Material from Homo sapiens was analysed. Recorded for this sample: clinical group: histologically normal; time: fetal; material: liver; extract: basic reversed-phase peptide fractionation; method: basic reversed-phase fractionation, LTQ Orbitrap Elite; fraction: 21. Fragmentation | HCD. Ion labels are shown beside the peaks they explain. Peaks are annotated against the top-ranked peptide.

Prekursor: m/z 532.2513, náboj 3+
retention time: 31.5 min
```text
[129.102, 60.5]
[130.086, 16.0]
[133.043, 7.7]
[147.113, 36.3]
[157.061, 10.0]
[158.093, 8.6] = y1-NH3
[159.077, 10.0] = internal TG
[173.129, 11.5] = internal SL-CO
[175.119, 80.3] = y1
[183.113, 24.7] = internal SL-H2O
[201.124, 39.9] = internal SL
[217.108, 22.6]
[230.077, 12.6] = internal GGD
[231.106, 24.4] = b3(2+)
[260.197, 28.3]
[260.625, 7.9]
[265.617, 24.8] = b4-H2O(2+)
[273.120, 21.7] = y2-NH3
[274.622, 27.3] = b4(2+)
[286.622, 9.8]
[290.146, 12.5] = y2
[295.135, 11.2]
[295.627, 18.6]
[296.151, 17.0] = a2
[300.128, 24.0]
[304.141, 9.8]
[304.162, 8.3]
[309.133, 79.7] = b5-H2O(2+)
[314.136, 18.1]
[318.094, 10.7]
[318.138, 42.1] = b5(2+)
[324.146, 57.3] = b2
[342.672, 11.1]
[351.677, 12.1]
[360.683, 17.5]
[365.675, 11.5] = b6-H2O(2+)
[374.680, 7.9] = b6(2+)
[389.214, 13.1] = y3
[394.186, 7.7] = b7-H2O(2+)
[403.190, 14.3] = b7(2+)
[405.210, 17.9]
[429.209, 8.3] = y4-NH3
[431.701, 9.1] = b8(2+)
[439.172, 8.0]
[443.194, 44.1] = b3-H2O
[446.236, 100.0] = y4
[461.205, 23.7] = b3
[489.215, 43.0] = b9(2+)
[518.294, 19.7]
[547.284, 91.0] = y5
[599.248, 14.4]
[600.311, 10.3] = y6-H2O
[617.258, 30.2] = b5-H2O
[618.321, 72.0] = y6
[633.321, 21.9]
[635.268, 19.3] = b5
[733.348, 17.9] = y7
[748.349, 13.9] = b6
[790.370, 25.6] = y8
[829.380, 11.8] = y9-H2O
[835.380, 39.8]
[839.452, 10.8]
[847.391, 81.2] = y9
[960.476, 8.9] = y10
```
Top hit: HWHSSLGGDATGVDR
Est. probability: 99%
Mods: none
Theoretical neutral mass: 1593.7284 Da
Share of listed intensity explained: 71%
Bonds covered: 13 of 14
Neutral mass: 1593.732 Da